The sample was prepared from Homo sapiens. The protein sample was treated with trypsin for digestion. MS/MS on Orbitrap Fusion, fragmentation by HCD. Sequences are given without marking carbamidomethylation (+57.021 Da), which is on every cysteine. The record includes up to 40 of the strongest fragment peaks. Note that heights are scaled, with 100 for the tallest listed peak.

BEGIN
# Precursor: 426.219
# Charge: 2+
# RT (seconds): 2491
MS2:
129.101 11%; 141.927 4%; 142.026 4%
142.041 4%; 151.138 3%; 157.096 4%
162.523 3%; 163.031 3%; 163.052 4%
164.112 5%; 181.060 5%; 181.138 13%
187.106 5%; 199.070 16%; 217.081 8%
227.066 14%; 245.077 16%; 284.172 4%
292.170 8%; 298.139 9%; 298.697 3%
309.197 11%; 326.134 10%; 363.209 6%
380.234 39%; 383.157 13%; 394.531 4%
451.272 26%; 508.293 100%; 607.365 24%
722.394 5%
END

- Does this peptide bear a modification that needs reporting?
  Yes. To be listed: a heavy SILAC label on R9.

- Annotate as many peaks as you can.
  129.101 [internal VG-CO] | 157.096 [internal VG] | 164.112 [y1-NH3] | 181.138 [y1] | 217.081 [a2] | 227.066 [b2-H2O] | 245.077 [b2] | 292.170 [y3-NH3] | 309.197 [y3] | 326.134 [b3-H2O] | 363.209 [y4-NH3] | 380.234 [y4] | 383.157 [b4-H2O] | 451.272 [y5] | 508.293 [y6] | 607.365 [y7] | 722.394 [y8]

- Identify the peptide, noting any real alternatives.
  EDVGAAGAR[Label:13C(6)]
Match confidence: 99%

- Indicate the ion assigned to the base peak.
  Peak at m/z 508.293, assigned y6: the last 6 residues (GAAGAR), charge 1+.

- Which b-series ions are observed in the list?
  b2.

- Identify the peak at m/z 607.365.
  That peak, m/z 607.365, is y7: the last 7 residues (VGAAGAR), charge 1+.